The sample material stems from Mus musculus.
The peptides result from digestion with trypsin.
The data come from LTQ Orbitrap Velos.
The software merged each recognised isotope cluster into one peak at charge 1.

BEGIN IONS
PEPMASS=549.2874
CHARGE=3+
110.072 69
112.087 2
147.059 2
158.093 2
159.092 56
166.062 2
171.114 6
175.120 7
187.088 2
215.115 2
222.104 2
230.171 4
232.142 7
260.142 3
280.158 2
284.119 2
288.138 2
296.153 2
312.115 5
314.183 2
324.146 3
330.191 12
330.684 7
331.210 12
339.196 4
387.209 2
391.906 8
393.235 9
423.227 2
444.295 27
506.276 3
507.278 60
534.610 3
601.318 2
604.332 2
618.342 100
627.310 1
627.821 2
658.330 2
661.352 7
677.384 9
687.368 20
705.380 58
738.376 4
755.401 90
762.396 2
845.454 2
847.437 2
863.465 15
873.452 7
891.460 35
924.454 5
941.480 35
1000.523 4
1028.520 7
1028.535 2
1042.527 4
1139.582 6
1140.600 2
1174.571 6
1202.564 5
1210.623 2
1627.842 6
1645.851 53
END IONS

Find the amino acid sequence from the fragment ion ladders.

At charge 3+, a precursor m/z of 549.2874 gives a neutral mass of 1644.840 Da.

y ladder (C-terminus first), start = water + proton (19.018):
y1 175.120: +156.102 = R
y2 232.142: +57.022 = G
y3 331.210: +99.068 = V
y4 444.295: +113.085 = L/I
y5 618.342: +174.047 = C(+71.04)
y6 755.401: +137.059 = H
y7 941.480: +186.079 = W
y8 1042.527: +101.047 = T
y9 1139.582: +97.055 = P
The whole peptide (MH+) lies 506.27 above the last y ion, matching a gap consistent with N + Y, after taking off the terminal +229.16

b ladder, starting at 1.007 for a proton, read from the N-terminus:
b1 393.235: +392.228 = Y with the terminal +229.16
b2 507.278: +114.043 = N
b3 604.332: +97.054 = P
b4 705.380: +101.048 = T
b5 891.460: +186.080 = W
b6 1028.520: +137.060 = H
b7 1202.564: +174.044 = C(+71.04)

The matching peptide is [TMT6plex]-YNPTWHC[Propionamide]IVGR; 1644.840 Da is its calculated mass. Caveat: nothing in these steps tells L from I.

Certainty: almost certain, 99%
Peak annotations: y5 = 618.342 | y6 = 755.401 | imm H = 110.072 | b2 = 507.278 | b4 = 705.380 | imm W = 159.092 | parent = 1645.851 | y7 = 941.480 | b5 = 891.460 | y4 = 444.295 | b4-H2O = 687.368 | a5 = 863.465 | y3 = 331.210 | a4 = 677.384 | b1 = 393.235 | y1 = 175.120 | y2 = 232.142 | b6 = 1028.520 | b5-H2O = 873.452 | a7 = 1174.571 | y9 = 1139.582 | b7 = 1202.564 | y7-NH3 = 924.454 | internal HC[Propionamide] = 312.115 | y8 = 1042.527 | tag ion = 230.171 | a6 = 1000.523 | y6-NH3 = 738.376 | internal WH = 324.146 | internal TW-CO = 260.142 | y1-NH3 = 158.093 | internal TW = 288.138 | y3-NH3 = 314.183 | y2-NH3 = 215.115 | internal HC[Propionamide]-CO = 284.119 | b3 = 604.332 | y5-NH3 = 601.318 | imm R-NH3 = 112.087 | b8 2+ = 658.330 | internal C[Propionamide]IV = 387.209 | internal WH-CO = 296.153